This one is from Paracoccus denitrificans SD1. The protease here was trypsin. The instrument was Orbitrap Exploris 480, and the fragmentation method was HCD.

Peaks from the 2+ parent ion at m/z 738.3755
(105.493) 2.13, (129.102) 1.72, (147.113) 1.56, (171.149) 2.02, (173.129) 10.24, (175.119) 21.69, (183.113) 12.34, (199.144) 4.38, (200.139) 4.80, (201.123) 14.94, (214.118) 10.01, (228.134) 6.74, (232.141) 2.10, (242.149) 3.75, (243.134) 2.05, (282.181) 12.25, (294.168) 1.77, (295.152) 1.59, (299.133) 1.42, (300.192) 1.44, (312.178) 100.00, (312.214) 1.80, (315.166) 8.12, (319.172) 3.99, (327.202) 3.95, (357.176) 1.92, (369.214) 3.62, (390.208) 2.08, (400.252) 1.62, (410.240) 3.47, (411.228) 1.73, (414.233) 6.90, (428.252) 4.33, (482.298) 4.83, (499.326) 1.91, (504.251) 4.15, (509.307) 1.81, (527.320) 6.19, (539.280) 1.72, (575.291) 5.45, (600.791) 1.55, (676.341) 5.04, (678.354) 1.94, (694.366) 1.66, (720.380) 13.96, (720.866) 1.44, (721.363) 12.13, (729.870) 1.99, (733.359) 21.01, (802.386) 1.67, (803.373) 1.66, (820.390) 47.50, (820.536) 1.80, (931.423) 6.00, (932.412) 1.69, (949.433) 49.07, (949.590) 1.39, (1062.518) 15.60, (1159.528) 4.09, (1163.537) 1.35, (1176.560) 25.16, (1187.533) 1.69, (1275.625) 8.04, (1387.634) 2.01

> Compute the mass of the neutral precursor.
A neutral mass of 1474.736 Da follows from (m/z − 1.00728) × 2.

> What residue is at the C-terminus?
R = arginine.

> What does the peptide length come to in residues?
15 residues long.

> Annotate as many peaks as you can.
175.12 y1, 232.14 y2, 319.17 y3, 390.21 y4, 504.25 y5, 575.29 y6, 676.34 y7, 733.36 y8, 820.39 y9, 949.43 y10, 1062.52 y11, 1176.56 y12, 1275.63 y13, 201.12 b2, 300.19 b3, 414.23 b4, 527.32 b5, 802.39 y9-H2O, 803.37 y9-NH3, 931.42 y10-H2O, 932.41 y10-NH3, 1159.53 y12-NH3, 183.11 b2-H2O, 282.18 b3-H2O, 509.31 b5-H2O, 173.13 a2, 499.33 a5, 729.87 p-NH3++, 200.14 internal NL-CO, 214.12 internal VN, 228.13 internal NL, 243.13 internal LE, 315.17 internal TVN, 327.20 internal VNL, 357.18 internal NLE, 428.25 internal TVNL

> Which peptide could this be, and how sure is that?
VTVNLESGTANASGR
Confidence: 99%